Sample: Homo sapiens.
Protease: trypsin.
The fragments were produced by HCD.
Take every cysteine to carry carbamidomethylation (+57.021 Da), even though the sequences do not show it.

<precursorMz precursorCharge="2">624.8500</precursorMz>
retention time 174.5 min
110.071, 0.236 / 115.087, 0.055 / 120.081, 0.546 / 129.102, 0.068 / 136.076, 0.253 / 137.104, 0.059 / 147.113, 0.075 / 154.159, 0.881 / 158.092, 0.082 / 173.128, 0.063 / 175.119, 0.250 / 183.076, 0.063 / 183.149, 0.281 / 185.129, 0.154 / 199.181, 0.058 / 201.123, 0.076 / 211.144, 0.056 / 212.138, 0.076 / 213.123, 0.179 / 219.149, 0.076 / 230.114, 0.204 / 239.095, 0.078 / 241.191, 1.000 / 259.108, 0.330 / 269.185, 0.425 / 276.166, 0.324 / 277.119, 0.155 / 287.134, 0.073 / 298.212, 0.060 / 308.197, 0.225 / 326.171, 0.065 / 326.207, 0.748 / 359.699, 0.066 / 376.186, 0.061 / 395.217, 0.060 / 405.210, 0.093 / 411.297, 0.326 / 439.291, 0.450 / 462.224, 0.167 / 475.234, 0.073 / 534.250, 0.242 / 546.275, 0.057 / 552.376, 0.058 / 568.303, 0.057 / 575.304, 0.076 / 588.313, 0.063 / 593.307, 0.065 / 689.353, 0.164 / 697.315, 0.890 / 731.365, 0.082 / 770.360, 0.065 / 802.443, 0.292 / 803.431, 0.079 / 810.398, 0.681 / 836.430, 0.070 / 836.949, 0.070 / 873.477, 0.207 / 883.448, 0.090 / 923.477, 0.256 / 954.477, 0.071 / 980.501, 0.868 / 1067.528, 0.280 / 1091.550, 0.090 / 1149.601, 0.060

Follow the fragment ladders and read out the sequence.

The 2+ precursor ion, m/z 624.8500, has neutral mass 1247.685 Da.

For the y series, read from the C-terminus and start from water plus a proton (19.018):
y1 175.119: +156.101 = R
y2 276.166: +101.047 = T
y3 405.210: +129.044 = E
y4 534.250: +129.040 = E
y5 697.315: +163.065 = Y
y6 810.398: +113.083 = L/I
y7 923.477: +113.079 = L/I
y8 980.501: +57.024 = G
From the final y ion to the full peptide (MH+): 268.19 = a gap, left open

In the b series, reading runs from the N-terminus and begins at a proton (1.007):
b ion 269.185: +268.178 = a gap, left open
b ion 326.207: +57.022 = G
b ion 439.291: +113.084 = L/I
b ion 552.376: +113.085 = L/I

These singly charged ions give only part of the sequence: <gap 268.178>GLLYEETR. Each L may be isoleucine.

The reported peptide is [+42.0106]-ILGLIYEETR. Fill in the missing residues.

[+42.0106]-IL accounts for the 268.178 gap (calc. 268.179).
Its calculated mass is 1247.676 Da, and the precursor gives 1247.685.

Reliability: 90%
Peak identities:
- a2+, 241.191
- y5+, 697.315
- y8+, 980.501
- b3+, 326.207
- y6+, 810.398
- b4+, 439.291
- b2+, 269.185
- a4+, 411.297
- y2+, 276.166
- y7+, 923.477
- Imm-Y, 136.076
- y1+, 175.119
- y4+, 534.250
- b3-H2O+, 308.197
- y3+, 405.210
- y1-NH3+, 158.092
- a3+, 298.212
- b5+, 552.376